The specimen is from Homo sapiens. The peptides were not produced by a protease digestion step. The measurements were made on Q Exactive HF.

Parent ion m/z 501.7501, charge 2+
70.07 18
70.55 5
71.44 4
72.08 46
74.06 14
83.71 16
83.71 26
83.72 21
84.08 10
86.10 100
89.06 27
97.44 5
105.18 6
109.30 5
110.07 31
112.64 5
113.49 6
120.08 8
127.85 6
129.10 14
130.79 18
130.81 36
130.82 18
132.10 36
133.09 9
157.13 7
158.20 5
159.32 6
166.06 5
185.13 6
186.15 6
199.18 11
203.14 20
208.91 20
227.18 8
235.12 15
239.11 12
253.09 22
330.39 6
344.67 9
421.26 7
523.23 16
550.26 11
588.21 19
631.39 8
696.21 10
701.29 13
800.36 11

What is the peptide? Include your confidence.
THSM[+15.9949]DLVAL, 0.99

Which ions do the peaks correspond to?
72.08 V immonium, 74.06 a1, 86.10 L/I immonium, 110.07 H immonium, 132.10 y1, 185.13 y2-H2O, 203.14 y2, 239.11 b2, 588.21 b5, 701.29 b6, 800.36 b7

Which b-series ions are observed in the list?
b2, b5, b6 and b7.

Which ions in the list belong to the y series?
y1 and y2.

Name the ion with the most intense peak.
The ion L/I immonium accounts for m/z 86.10: the immonium ion of leucine or isoleucine.